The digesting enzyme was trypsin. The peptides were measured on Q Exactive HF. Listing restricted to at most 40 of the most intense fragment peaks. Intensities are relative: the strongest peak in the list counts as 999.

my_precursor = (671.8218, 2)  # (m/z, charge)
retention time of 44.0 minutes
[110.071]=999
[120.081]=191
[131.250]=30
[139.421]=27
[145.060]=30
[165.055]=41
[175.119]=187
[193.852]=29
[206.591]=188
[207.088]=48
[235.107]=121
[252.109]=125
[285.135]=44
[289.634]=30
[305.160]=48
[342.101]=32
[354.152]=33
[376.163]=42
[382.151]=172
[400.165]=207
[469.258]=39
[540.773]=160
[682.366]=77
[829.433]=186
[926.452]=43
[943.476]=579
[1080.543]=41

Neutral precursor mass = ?
The expression (m/z − 1.00728) × 2 evaluates to 1341.629 Da.

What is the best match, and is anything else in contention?
DFHNFNVFFR
Chance of being right: 0.99

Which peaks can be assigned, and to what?
110.071 = imm(H), 120.081 = imm(F), 175.119 = y1, 235.107 = a2, 252.109 = int. HN, 285.135 = int. FH, 305.160 = y2-NH3, 376.163 = int. NFN, 382.151 = b3-H2O, 400.165 = b3, 469.258 = y3, 540.773 = y8²⁺, 682.366 = y5, 829.433 = y6, 926.452 = y7-NH3, 943.476 = y7, 1080.543 = y8

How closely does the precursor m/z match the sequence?
The theoretical m/z is 671.8200, which gives an error of +2.7 ppm.

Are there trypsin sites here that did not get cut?
There are none.

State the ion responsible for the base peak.
The peak at m/z 110.071 is assigned to imm(H), which represents the immonium ion of histidine.

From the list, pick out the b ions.
b3.